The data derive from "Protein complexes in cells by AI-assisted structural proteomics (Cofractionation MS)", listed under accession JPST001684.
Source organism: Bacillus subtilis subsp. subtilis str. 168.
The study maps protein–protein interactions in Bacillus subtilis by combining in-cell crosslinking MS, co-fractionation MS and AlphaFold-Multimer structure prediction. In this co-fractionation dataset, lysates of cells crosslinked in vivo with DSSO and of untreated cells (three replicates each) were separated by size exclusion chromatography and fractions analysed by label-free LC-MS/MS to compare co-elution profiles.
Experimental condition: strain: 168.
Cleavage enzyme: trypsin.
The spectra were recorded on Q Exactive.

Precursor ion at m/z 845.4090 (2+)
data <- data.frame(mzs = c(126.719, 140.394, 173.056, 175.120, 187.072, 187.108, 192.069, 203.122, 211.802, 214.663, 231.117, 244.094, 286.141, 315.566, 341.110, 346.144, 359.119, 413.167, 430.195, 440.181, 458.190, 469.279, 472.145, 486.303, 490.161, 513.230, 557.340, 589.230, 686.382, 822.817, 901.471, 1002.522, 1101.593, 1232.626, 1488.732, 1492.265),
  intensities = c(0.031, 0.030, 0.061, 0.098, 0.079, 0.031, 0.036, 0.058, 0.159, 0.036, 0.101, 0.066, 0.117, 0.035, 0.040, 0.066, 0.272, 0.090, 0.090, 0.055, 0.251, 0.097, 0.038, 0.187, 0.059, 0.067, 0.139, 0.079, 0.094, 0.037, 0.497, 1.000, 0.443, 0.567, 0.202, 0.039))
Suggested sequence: GDADVMVTGGTEAPLTR
Estimated probability: 99%
Chemical formula: C69H116N20O27S; Explained intensity: 83%; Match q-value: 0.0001; Observed mass: 1688.803 Da
Fragment assignments:
173.056,b2
175.120,y1
187.072,int(DA)
203.122,int(VM-CO)
231.117,int(VM)
244.094,b3
286.141,int(ADV)
341.110,b4-H2O
346.144,int(DVM)
359.119,b4
430.195,a5
440.181,b5-H2O
458.190,b5
469.279,y4-NH3
486.303,y4
557.340,y5
589.230,b6
686.382,y6
901.471,y9
1002.522,y10
1101.593,y11
1232.626,y12